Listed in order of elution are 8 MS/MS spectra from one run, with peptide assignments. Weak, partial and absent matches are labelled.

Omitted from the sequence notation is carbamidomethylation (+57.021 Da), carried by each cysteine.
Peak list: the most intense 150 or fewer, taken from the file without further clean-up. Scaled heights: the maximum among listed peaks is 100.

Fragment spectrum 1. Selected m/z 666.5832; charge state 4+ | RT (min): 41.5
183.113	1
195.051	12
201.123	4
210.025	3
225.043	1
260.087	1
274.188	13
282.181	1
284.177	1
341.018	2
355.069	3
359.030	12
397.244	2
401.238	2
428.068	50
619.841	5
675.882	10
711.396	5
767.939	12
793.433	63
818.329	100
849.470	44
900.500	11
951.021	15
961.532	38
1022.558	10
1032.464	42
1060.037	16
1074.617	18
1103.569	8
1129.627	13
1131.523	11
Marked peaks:
  793.433 y7
  849.470 y15^2+
  274.188 y2
  767.939 y14^2+
  675.882 y12^2+
  711.396 y13^2+
  201.123 b2
  260.087 int(SGD)
  183.113 b2-H2O
Proposed sequence: TVSGDSGCTTYLALNTTKPHLGDVR - strong
Molecular formula: C112H183N33O40S; Error: +0.6 ppm; Bond coverage: 7 of 24; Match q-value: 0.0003; Measured neutral mass: 2662.304 Da

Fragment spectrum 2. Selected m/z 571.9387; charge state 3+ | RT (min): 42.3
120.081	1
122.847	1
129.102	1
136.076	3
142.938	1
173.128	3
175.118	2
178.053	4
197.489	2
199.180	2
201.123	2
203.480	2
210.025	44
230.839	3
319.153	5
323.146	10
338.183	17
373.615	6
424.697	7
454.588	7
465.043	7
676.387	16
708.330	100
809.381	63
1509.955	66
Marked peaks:
  708.330 y6
  809.381 y7
  338.183 y2
  136.076 imm. Y
  173.128 int(SL-CO)
  175.118 y1
  201.123 int(SL)
Proposed sequence: ESLESM(+15.99)LVTPTGDYR - strong
Molecular formula: C72H116N18O28S; Error: +0.9 ppm; Bond coverage: 4 of 14; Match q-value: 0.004; Measured neutral mass: 1712.794 Da

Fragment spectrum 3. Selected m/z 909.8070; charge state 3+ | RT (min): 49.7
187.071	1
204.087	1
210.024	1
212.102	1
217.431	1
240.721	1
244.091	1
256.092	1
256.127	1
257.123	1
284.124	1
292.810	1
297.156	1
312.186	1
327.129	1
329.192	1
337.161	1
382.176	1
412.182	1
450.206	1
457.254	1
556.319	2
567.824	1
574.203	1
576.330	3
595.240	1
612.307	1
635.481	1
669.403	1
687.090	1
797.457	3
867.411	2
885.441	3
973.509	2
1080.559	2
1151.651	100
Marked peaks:
  1151.651 y11
  797.457 y7
  576.330 y11^2+
  556.319 y5
  297.156 int(PAQ)
  669.403 y6
  457.254 y4
  327.129 b4-H2O
  412.182 int(DPAQ)
  329.192 y3
  256.127 int(PGT)
  256.092 b3-H2O
  284.124 int(DPA)
  187.071 b2
Proposed sequence: DASALTATTAYVDPAQPGTVQLVQGPR - weak
Measured neutral mass: 2726.399 Da

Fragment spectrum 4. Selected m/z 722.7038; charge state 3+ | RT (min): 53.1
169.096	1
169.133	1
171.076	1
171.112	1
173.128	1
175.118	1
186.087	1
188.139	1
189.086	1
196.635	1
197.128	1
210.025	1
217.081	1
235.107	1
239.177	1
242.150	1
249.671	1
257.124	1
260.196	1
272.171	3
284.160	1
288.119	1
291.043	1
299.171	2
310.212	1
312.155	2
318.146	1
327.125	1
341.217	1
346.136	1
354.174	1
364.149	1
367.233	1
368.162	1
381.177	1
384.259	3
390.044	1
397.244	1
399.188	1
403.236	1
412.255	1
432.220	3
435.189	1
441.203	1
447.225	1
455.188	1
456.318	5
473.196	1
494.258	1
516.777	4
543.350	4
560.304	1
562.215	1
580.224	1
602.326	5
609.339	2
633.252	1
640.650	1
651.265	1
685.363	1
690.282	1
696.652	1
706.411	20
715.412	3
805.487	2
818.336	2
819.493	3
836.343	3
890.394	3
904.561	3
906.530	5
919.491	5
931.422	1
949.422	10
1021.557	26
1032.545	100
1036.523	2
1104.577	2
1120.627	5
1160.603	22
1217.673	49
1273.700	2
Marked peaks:
  1217.673 y11
  1021.557 y9
  706.411 y6
  949.422 b9
  456.318 y4
  1120.627 y10
  906.530 y8
  543.350 y5
  836.343 b8
  819.493 y7
  312.155 int(PVD)
  818.336 b8-H2O
  299.171 int(GQI)
  609.339 y11^2+
  931.422 b9-H2O
  562.215 b5-H2O
  651.265 b6
  310.212 int(IPV)
  197.128 int(PV)
  169.133 int(PV-CO)
  580.224 b5
  690.282 b7-H2O
  633.252 b6-H2O
  399.188 int(PVDS)
  217.081 b2
  447.225 int(YSPV)
  260.196 y2
  364.149 b3
  346.136 b3-H2O
  435.189 int(FSEA)
  397.244 int(SPVL)
  186.087 int(GQ)
  189.086 a2
  257.124 int(AGQ)
  242.150 int(QI)
  288.119 int(SEA)
  235.107 int(FS)
  284.160 int(SPV)
Proposed sequence: SEFSEAGQIPVDSIYSPVLK - strong
Molecular formula: C98H152N22O33; Error: +0.2 ppm; Bond coverage: 14 of 19; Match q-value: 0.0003; Measured neutral mass: 2165.090 Da
Probable second peptide in the scan: TPEVDGYGAIQIAYGQIDPR/3 at m/z 721.70, with y1 175.118, y2 272.171, y6 685.363, b9 890.394, y9 1032.545, y10 1160.603

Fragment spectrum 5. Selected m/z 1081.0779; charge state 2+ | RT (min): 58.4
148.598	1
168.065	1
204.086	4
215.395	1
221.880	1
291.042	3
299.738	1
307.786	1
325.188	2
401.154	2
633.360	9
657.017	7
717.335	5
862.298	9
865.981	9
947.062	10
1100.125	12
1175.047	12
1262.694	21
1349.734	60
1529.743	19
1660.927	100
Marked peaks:
  1660.927 y17
  1349.734 y14
  1262.694 y13
  633.360 y7
Proposed sequence: VDGTQPTISFAQAVLGGTVTAK - weak
Measured neutral mass: 2160.141 Da

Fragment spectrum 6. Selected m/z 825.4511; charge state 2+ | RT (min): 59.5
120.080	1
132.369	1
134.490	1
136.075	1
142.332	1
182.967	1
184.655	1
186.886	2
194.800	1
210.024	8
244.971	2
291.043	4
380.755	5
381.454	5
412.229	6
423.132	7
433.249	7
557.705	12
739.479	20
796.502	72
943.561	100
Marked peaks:
  943.561 y9
  796.502 y8
  739.479 y7
  120.080 imm. F
  136.075 imm. Y
Proposed sequence: AYTEEIFGPVLGVVR - weak
Measured neutral mass: 1648.888 Da

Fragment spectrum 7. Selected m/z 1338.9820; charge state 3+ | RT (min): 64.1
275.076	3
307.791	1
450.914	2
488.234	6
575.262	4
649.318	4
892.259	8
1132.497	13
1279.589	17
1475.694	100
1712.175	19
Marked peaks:
  1475.694 y13
  1279.589 y11
  1132.497 y10
  488.234 y4
  575.262 y5
Proposed sequence: FAPSLEGVAPVHIYEAMVTGPQNMPVFNDTNISPEDK - weak
Measured neutral mass: 4013.924 Da

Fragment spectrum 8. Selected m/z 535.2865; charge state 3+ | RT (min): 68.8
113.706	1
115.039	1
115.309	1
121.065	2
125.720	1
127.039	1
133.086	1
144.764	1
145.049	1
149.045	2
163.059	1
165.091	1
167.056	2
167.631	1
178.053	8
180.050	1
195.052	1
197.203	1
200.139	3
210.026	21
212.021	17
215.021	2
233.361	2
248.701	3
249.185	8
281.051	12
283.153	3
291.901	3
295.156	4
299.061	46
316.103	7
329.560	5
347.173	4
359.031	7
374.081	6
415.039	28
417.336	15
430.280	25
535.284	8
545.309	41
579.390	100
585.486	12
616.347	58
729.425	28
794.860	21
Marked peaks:
  616.347 y6
  545.309 y5
  729.425 y7
  430.280 y4
  535.284 prec^3+
  347.173 int(AQF)
  200.139 a2
Proposed sequence: NLAQFATEIADLAAR - strong
Molecular formula: C70H114N20O23; Error: +0.7 ppm; Bond coverage: 4 of 14; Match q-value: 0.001; Measured neutral mass: 1602.838 Da

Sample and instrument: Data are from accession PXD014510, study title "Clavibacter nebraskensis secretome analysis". Origin (species): Clavibacter nebraskensis NCPPB 2581. Secretomes of a highly aggressive and a weakly aggressive Clavibacter nebraskensis strain were compared after growth in host (corn) and non-host (tomato) xylem sap. The design crosses two strains with two xylem sap media, with biological replicates, analysed by bottom-up proteomics. Recorded for this sample: material: bacterial secretome; strain: DOAB232 (weakly aggressive); medium: tomato xylem sap (non-host). Protein cleavage by trypsin. Acquisition instrument: Q Exactive.